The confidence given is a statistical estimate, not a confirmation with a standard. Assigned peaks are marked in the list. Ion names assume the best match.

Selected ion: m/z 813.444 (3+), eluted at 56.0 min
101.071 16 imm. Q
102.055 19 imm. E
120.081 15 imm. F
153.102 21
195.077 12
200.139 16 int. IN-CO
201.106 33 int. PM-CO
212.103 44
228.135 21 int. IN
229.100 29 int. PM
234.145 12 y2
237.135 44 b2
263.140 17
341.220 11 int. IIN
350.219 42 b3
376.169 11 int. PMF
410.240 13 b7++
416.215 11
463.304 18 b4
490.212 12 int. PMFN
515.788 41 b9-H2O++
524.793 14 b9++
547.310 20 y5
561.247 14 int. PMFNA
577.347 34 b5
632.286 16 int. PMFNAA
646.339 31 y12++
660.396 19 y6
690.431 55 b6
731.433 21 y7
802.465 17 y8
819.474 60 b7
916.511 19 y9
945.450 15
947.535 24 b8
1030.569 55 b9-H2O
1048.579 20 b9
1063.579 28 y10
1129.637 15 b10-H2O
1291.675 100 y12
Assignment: VHIINLEQTVPMFNAALAELSK
Estimated confidence: 99%
PTMs: none; Molecular formula: C110H180N28O32S; Backbone bonds with an ion: 16 of 21; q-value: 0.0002; Measured neutral mass: 2437.310 Da; Order not fixed by the main ion series: V1-H2, P11-M12, A18-L20, S21-K22

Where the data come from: Protease: trypsin. Data acquired on Q Exactive.